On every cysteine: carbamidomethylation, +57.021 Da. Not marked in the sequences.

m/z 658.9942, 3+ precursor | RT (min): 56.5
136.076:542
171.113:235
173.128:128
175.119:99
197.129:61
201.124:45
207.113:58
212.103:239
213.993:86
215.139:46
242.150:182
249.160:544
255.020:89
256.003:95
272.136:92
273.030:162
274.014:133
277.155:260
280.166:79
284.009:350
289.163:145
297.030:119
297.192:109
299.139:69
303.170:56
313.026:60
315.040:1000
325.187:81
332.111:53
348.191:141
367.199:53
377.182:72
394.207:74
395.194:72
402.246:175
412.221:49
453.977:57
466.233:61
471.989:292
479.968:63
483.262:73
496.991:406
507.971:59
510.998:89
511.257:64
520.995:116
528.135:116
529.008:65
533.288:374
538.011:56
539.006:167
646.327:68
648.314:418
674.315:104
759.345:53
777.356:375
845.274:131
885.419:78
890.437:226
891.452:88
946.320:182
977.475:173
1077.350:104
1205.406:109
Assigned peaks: 175.12 (y1+), 289.16 (y2+), 402.25 (y3+), 533.29 (y4+), 648.31 (y5+), 777.36 (y6+), 890.44 (y7+), 977.48 (y8+), 277.16 (b2+), 348.19 (b3+), 511.26 (b4+), 674.32 (b5+), 885.42 (b7+), 272.14 (y2-NH3+), 759.35 (y6-H2O+), 249.16 (a2+), 483.26 (a4+), 646.33 (a5+), 325.19 (internal PNL), 412.22 (internal PNLS), 136.08 (immonium Y)
Proposed peptide: YLAYYPNLSLEDMLNR
Confidence: 0.99
Elemental formula: C90H135N21O27S
Monoisotopic mass: 1973.9557 Da
Precursor error: +2.6 ppm
Matched intensity: 41%
Protein match: Ribokinase (RBKS, Q9H477)
Order not shown by the fragments: Y1-L2, P6-N7

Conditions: This sample is of Homo sapiens origin. Fragmentation technique: HCD.